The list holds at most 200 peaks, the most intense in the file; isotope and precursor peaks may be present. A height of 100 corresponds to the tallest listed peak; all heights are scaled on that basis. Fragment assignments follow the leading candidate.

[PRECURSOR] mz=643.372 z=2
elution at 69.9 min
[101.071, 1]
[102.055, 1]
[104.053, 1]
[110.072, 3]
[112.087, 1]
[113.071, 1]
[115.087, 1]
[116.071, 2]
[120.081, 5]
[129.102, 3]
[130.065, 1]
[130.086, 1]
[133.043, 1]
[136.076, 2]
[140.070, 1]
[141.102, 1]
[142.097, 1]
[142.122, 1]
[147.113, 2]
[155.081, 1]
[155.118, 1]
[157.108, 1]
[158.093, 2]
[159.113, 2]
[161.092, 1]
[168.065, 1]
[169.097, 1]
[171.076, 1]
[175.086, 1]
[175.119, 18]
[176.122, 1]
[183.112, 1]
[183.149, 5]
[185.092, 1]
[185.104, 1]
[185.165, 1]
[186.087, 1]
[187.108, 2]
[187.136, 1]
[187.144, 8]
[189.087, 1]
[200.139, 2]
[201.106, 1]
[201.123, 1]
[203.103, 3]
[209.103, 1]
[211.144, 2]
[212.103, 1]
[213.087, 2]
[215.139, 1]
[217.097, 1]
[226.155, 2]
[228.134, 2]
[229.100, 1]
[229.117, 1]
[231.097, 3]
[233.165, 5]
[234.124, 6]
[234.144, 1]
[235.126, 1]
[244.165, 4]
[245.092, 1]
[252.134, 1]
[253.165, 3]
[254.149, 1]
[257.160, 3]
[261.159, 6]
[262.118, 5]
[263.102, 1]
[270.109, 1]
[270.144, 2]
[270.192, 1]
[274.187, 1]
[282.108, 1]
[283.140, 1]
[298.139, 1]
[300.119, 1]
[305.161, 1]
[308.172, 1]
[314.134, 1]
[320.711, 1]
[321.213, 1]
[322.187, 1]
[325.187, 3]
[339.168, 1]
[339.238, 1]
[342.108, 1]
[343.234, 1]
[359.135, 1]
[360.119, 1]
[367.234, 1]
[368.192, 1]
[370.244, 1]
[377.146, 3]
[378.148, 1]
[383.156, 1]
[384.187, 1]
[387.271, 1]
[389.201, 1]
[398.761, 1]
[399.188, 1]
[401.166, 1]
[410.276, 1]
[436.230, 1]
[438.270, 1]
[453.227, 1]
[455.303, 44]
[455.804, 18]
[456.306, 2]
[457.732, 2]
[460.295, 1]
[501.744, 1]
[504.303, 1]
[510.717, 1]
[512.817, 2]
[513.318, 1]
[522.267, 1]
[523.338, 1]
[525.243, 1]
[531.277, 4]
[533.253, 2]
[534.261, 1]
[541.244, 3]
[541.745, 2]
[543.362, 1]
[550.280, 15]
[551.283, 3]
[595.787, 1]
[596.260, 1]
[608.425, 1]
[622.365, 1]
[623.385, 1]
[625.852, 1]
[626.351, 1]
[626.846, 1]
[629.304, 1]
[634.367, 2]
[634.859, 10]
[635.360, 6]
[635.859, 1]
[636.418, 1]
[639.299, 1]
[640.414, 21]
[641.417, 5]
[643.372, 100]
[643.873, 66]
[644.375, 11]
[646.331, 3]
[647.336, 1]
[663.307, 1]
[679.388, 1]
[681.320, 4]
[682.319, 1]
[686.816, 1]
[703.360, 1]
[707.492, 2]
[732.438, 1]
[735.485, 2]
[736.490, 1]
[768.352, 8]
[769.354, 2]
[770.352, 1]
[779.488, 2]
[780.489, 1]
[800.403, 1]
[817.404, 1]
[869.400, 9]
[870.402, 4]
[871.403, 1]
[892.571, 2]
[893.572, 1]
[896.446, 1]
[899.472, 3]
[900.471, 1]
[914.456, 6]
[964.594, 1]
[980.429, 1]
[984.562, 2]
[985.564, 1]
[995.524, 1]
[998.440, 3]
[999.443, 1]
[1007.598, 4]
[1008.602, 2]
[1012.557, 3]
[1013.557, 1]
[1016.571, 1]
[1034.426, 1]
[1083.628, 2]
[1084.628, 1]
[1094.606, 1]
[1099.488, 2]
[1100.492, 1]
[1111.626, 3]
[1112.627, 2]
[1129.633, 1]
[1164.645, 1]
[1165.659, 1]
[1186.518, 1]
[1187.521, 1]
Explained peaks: y1 +R = 175.119 | y2 +V = 274.187 | y3 +I = 387.271 | y5 +GV = 543.362 | y6 +P = 640.414 | y6++ = 320.711 | y7++ +R = 398.761 | y8++ +L = 455.303 | y9++ +D = 512.817 | b2 +NF = 262.118 | b3 +D = 377.146 | b5 +LR = 646.331 | b7 +PG = 800.403 | b8 +V = 899.472 | b9 +I = 1012.557 | b10 +V = 1111.626 | y1-H2O = 157.108 | y1-NH3 = 158.093 | y2-NH3 = 257.160 | y3-NH3 = 370.244 | y6-NH3 = 623.385 | y7-NH3 = 779.488 | y8-NH3 = 892.571 | y9-NH3 = 1007.598 | y9-NH3++ = 504.303 | b2-NH3 = 245.092 | b3-H2O = 359.135 | b3-NH3 = 360.119 | b5-NH3 = 629.304 | b9-NH3 = 995.524 | b10-NH3 = 1094.606 | a2 = 234.124 | a9 = 984.562 | a10 = 1083.628 | prec-H2O++ = 634.367 | prec-NH3++ = 634.859 | prec++ = 643.372 | internal-PG = 155.081 | internal-DL-CO = 201.123 | internal-DL = 229.117 | internal-PGV = 254.149 | internal-FD = 263.102 | internal-LR = 270.192 | internal-PGVI = 367.234 | imm(R-NH3) = 112.087 | imm(F) = 120.081 | y1 isotope = 176.122 | a2 isotope = 235.126 | b3 isotope = 378.148 | y8++ isotope = 455.804 | y8++ 2nd isotope = 456.306 | y9++ isotope = 513.318 | prec-NH3++ isotope = 635.360 | prec-NH3++ 2nd isotope = 635.859 | y6 isotope = 641.417 | prec++ isotope = 643.873 | prec++ 2nd isotope = 644.375 | b5 isotope = 647.336 | y7-NH3 isotope = 780.489 | y8-NH3 isotope = 893.572 | b8 isotope = 900.471 | a9 isotope = 985.564 | y9-NH3 isotope = 1008.602 | b9 isotope = 1013.557 | a10 isotope = 1084.628 | b10 isotope = 1112.627
Top candidate: NFDLRPGVIVR (prob. 0.99)
Chemical formula: C58H96N18O15
Theoretical neutral mass: 1284.7303 Da
Share of listed intensity explained: 64%
Cleavages seen: 9 of 10
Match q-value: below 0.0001
Neutral mass: 1284.729 Da
Stretches of unproven order: N1-F2
Likely interfering peptide: FLIPNATPAESK (2+), giving y1 = 147.113 | y2 = 234.144 | b2 = 261.159 | y5 = 531.277 | y7 = 703.360 | y8 = 817.404 | y9 = 914.456

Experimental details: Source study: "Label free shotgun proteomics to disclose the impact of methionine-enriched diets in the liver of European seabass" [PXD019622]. Organism(s): Dicentrarchus labrax. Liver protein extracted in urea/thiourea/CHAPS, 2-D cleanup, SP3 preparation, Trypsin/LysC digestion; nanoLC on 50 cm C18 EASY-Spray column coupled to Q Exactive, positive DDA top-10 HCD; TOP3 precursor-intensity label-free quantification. Experimental condition: material: liver; time: 85 days of feeding. Proteolytic enzyme: trypsin. Data were collected on Q Exactive.